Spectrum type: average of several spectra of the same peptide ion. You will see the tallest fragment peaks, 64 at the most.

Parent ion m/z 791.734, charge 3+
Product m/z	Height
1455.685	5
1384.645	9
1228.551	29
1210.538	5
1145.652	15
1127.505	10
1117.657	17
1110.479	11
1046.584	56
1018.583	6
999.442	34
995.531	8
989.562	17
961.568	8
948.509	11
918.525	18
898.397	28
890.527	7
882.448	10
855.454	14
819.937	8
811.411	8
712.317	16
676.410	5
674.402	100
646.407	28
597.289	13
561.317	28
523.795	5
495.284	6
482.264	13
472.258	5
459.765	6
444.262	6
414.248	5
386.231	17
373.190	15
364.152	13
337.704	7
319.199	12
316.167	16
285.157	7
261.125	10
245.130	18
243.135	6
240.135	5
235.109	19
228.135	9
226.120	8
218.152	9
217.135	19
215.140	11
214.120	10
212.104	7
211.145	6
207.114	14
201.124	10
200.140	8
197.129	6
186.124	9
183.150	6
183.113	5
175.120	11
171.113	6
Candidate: RSAVFIPFAGVTQTWDDYTAK, probability 0.99
Formula: C110H161N27O32 | Theoretical neutral mass: 2372.1801 Da | Intensity explained: 76% | Cleavages seen: 16 of 20 | Residues the ladder does not order: R1-V4, A20-K21
Fragment ions: internal AV at 171.113 | internal IP-CO at 183.150 | y2-H2O at 200.140 | y2-NH3 at 201.124 | internal IP at 211.145 | internal PF-CO at 217.135 | y2 at 218.152 | internal AGV at 228.135 | internal PF at 245.130 | internal PFA at 316.167 | y3 at 319.199 | b6^2 at 337.704 | internal PFAG at 373.190 | b7^2 at 386.231 | b4 at 414.248 | b8^2 at 459.765 | internal PFAGV at 472.258 | y4 at 482.264 | b9^2 at 495.284 | b10^2 at 523.795 | b5 at 561.317 | y5 at 597.289 | a6 at 646.407 | b6 at 674.402 | y6 at 712.317 | a8 at 890.527 | y7 at 898.397 | b8 at 918.525 | a9 at 961.568 | b9 at 989.562 | y8 at 999.442 | a10 at 1018.583 | b10 at 1046.584 | y9-NH3 at 1110.479 | a11 at 1117.657 | y9 at 1127.505 | b11 at 1145.652 | y10-H2O at 1210.538 | y10 at 1228.551 | y12 at 1384.645 | y13 at 1455.685

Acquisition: Sample: Escherichia coli. The peptide ions were fragmented by HCD.